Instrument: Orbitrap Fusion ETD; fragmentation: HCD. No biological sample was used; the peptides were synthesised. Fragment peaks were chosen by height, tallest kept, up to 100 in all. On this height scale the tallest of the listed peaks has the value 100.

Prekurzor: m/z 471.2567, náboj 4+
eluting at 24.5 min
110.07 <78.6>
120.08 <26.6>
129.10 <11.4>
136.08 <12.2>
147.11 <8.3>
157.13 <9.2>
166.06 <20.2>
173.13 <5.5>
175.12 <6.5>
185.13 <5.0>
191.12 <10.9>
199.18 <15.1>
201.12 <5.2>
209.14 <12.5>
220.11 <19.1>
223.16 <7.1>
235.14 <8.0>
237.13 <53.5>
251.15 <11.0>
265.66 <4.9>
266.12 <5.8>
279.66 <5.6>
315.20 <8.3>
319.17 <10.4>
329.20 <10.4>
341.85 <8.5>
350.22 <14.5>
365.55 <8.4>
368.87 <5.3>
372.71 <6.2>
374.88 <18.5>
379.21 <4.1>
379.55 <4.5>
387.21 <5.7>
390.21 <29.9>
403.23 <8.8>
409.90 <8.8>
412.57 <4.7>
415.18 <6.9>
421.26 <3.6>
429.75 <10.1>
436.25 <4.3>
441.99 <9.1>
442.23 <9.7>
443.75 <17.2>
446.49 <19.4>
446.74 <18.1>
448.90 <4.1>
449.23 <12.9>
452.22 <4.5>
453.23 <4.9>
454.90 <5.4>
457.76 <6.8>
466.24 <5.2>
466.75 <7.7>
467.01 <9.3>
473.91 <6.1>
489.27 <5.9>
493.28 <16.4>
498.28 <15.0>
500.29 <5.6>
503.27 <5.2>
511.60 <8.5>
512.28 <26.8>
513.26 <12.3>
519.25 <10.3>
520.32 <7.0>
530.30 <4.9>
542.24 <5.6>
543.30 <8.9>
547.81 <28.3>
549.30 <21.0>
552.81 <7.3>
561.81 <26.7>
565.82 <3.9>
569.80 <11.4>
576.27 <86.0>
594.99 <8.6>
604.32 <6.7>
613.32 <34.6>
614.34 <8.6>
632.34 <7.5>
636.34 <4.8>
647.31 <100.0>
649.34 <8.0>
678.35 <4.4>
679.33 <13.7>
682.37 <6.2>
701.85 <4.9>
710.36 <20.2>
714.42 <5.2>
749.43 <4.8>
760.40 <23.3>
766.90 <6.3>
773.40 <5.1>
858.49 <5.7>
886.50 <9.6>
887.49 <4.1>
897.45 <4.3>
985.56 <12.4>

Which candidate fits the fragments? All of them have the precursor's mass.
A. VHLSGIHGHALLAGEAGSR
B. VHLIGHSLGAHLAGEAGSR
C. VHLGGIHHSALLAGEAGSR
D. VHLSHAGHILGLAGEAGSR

B. b and y ions matched: 21 for A, 31 for B, 20 for C and 19 for D.

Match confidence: secure
Peak identities: 110.07: immonium H, 157.13: internal LA-CO, 173.13: internal SL-CO, 175.12: y1, 185.13: internal LA, 201.12: internal SL, 209.14: a2, 223.16: internal HL-CO, 237.13: b2, 251.15: internal HL, 266.12: internal GAH, 319.17: y3, 329.20: b6^2, 350.22: b3, 372.71: b7^2, 374.88: b11^3, 379.21: internal LGAH, 390.21: y4, 412.57: b12^3, 421.26: internal HLIG, 436.25: b13^3, 446.49: y18^4, 446.74: y18^4+i, 449.23: y9^2, 454.90: y14^3, 457.76: b9^2, 466.75: p-H2O^4, 467.01: p-H2O^4+i, 473.91: y15^3, 493.28: b10^2, 511.60: y16^3, 513.26: y11^2, 519.25: y5, 520.32: b5, 549.30: y17^3, 552.81: b11-H2O^2, 561.81: b11^2, 569.80: y12^2, 576.27: y6, 594.99: y18^3, 613.32: y13^2, 647.31: y7, 701.85: y15-NH3^2, 710.36: y15^2, 760.40: y8, 766.90: y16^2, 897.45: y9, 985.56: b10